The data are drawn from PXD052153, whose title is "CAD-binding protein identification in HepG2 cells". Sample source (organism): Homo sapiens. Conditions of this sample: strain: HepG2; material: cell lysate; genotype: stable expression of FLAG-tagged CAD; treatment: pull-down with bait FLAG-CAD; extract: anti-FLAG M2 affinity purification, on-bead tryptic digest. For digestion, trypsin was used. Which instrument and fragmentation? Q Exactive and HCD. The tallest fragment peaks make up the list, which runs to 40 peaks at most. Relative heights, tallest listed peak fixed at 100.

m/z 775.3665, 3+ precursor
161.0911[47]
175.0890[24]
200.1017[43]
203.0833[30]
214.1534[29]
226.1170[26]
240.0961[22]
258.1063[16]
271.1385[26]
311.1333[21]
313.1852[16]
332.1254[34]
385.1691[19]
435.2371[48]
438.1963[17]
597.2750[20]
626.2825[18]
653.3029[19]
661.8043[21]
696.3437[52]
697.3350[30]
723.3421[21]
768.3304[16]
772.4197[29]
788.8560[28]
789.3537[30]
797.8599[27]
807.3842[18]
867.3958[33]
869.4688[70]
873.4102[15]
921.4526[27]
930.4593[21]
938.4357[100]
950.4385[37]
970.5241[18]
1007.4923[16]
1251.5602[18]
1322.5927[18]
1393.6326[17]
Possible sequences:
1. MAEIGEHVAPSEAANSLEQAQAA: 0.90
Modified residues: none
Formula: C96H154N28O37S
Monoisotopic mass: 2323.0750 Da
Intensity explained: 51%
Protein match: Multifunctional protein CAD (CAD, P27708)
Location: 522-544
Specificity: one end was not made by the enzyme
What each peak is: 161.0911 -> y2; 203.0833 -> b2; 332.1254 -> b3; 768.3304 -> b7; 867.3958 -> b8; 938.4357 -> b9; 1251.5602 -> b12; 626.2825 -> b12²⁺; 1322.5927 -> b13; 661.8043 -> b13²⁺; 1393.6326 -> b14; 797.8599 -> b16²⁺; 271.1385 -> y3-H2O; 788.8560 -> b16-H2O²⁺; 175.0890 -> a2; 200.1017 -> int QA; 240.0961 -> int EQ-H2O; 258.1063 -> int EQ; 385.1691 -> int APSE; 789.3537 -> b16-H2O²⁺ isotope